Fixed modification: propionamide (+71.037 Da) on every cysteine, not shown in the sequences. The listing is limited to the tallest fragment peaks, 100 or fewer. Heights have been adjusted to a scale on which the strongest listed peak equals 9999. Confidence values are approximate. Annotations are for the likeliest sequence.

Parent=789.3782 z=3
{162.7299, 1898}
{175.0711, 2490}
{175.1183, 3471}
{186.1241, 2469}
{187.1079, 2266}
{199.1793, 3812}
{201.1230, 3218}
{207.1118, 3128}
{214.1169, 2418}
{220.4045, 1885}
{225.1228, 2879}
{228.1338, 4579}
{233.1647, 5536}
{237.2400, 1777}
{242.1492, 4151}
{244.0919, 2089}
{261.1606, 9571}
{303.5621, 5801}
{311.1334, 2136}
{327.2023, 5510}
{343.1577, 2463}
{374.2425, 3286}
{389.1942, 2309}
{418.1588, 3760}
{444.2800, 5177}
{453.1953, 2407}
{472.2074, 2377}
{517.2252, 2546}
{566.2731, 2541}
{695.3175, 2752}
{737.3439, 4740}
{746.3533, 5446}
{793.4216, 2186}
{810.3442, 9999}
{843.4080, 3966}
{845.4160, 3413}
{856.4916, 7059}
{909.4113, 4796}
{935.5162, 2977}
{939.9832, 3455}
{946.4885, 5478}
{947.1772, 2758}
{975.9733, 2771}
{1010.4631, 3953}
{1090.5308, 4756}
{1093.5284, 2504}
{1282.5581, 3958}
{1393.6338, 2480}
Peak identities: 175.1183 is y1, 453.1953 is y3, 566.2731 is y4, 695.3175 is y5, 810.3442 is y6, 909.4113 is y7, 1010.4631 is y8, 1282.5581 is y11, 175.0711 is b2, 418.1588 is b4, 517.2252 is b5, 843.4080 is b8, 389.1942 is y3-CH4SO, 845.4160 is y7-CH4SO, 1393.6338 is y12-NH3, 327.2023 is internal-VLN, 343.1577 is internal-NEV
Peptide call: SSNEVLNVIQGNTTVDELMM[Oxidation]R
Chance of being right: 45%
Could also be: SSNEVLNVIQGNTTVDELM[Oxidation]MR (prob. 40%)
The peaks do not settle the modification site.
From protein: Fas associated factor 1 (FAF1, A0A3Q1MGZ7)
Protein positions: 459-479
Organism: Bos taurus
Observed mass: 2365.113 Da

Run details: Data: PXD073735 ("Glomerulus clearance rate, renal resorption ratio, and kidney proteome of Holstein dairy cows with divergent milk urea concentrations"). Species sampled: Bos taurus. Sample conditions: strain: German Holstein; material: kidney cortex and medulla; medium: total mixed ration, 15% crude protein. The digest was prepared with trypsin. Tandem mass spectra were obtained on Q Exactive HF.